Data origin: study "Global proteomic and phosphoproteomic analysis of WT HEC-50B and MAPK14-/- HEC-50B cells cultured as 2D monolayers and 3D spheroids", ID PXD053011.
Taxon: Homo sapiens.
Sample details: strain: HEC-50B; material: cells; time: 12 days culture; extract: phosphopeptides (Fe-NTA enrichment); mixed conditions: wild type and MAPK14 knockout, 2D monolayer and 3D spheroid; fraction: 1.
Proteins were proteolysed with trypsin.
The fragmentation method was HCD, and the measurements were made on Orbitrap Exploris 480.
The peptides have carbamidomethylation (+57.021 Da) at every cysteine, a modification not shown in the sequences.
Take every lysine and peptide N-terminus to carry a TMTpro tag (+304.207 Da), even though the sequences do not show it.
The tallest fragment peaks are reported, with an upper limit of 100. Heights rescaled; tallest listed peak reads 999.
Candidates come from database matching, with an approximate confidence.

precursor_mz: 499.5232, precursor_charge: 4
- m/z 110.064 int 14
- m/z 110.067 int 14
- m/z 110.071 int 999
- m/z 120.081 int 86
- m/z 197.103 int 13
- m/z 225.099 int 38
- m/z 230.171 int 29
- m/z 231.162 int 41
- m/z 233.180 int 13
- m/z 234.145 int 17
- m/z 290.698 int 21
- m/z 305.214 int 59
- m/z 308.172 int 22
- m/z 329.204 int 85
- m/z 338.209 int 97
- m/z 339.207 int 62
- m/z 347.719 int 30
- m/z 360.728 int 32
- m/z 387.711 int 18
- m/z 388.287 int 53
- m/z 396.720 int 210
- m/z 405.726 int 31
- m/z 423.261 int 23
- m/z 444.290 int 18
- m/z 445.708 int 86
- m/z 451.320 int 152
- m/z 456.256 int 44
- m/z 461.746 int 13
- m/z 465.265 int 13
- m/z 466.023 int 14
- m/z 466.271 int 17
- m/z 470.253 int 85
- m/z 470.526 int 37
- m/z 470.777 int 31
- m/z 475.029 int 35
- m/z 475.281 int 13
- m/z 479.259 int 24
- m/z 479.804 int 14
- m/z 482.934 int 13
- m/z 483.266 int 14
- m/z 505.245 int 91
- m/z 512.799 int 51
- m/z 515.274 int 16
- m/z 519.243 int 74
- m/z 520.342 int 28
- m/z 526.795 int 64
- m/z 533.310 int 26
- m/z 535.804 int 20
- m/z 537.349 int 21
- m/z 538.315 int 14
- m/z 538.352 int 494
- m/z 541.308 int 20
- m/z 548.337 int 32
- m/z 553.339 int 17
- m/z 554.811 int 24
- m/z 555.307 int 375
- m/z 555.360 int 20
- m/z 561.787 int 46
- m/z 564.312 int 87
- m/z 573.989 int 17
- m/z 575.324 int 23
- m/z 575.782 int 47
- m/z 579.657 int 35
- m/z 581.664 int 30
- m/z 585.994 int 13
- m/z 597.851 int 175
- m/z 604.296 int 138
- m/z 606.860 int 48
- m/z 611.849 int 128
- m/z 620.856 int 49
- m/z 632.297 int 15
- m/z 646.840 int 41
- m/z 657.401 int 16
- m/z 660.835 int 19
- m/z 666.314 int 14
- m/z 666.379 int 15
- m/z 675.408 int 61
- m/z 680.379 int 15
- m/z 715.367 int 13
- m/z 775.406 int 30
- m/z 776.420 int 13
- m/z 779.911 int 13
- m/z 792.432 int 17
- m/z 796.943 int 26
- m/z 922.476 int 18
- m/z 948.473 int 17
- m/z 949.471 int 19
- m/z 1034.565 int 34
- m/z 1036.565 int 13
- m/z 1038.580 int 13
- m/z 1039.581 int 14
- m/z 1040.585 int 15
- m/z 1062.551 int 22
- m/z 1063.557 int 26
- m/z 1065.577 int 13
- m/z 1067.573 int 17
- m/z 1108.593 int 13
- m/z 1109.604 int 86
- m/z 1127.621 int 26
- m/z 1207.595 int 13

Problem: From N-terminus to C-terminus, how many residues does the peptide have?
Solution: Residues: 11.

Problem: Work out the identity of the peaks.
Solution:
- 451.320: y1 +K
- 538.352: y2 +S
- 675.408: y3 +H
- 338.209: y3²⁺
- 423.261: y5²⁺ +GL
- 479.804: y6²⁺ +L
- 553.339: y7²⁺ +F
- 231.162: b1²⁺ +R
- 445.708: b4²⁺ +FS(+79.97)D
- 519.243: b5²⁺ +F
- 575.782: b6²⁺ +L
- 604.296: b7²⁺ +G
- 660.835: b8²⁺ +L
- 520.342: y2-H2O
- 657.401: y3-H2O
- 329.204: y3-H2O²⁺
- 339.207: b3-H3PO4²⁺
- 792.432: b4-H3PO4
- 396.720: b4-H3PO4²⁺
- 470.253: b5-H3PO4²⁺
- 526.795: b6-H3PO4²⁺
- 1109.604: b7-H3PO4
- 555.307: b7-H3PO4²⁺
- 611.849: b8-H3PO4²⁺
- 680.379: b9-H3PO4²⁺
- 475.029: precursor-H3PO4⁴⁺
- 197.103: int. HS-CO
- 225.099: int. HS
- 308.172: int. GLH
- 110.071: imm H
- 120.081: imm F
- 305.214: whole tag
- 475.281: precursor-H3PO4⁴⁺ M+1

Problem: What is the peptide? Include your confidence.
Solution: {"RFS(+79.97)DFLGLHSK": "99%"}

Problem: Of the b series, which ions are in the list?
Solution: b1, b4, b5, b6, b7 and b8.

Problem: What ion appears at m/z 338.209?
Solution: The signal at m/z 338.209 is annotated y3²⁺: the last 3 residues (HSK), charge 2+.

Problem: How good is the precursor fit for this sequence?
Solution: The expected m/z is 499.5232, making the error +0.1 ppm.